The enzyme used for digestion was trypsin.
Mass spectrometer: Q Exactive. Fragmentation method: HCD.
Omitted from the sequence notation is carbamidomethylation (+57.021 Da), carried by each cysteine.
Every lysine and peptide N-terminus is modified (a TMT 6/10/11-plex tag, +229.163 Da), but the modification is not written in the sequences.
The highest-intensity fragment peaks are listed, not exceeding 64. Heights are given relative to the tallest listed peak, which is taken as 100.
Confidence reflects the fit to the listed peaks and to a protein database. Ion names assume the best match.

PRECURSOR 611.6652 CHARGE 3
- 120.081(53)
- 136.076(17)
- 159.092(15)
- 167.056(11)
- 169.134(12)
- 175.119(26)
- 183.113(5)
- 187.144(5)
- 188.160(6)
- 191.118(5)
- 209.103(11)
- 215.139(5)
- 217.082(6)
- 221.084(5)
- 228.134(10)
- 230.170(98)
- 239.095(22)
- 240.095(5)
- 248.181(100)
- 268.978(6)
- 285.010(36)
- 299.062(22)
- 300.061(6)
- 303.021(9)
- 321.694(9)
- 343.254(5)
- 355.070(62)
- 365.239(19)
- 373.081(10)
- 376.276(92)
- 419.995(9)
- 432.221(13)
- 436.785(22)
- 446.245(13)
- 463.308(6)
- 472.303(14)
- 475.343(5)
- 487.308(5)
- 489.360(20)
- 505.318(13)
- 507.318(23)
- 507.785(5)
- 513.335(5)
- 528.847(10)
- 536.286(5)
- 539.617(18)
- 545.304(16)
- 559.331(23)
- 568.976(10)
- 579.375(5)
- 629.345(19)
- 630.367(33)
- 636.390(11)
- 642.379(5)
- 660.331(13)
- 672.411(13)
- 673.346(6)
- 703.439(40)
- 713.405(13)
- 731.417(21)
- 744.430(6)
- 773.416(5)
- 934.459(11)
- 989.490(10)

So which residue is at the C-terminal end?
Arginine, i.e. R.

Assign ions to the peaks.
175.119 [y(1) +R] | 432.221 [y(4) +GAE] | 545.304 [y(5) +L] | 660.331 [y(6) +D] | 773.416 [y(7) +L] | 989.490 [y(9) +SE] | 446.245 [b(2) +ES] | 559.331 [b(3) +L] | 630.367 [b(4) +A] | 731.417 [b(5) +T] | 713.405 [b(5)-H2O] | 230.170 [intact tag]

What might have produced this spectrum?
ESLATLSELDLGAER, probability 99%

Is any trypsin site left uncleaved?
No, none.

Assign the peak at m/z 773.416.
The ion at m/z 773.416 is y(7), corresponding to the last 7 residues (LDLGAER), charge 1+.

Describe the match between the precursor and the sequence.
Calc. m/z 611.6649, error +0.4 ppm.

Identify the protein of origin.
RAS protein activator like-3 (RASAL3, Q86YV0), residues 230 to 244.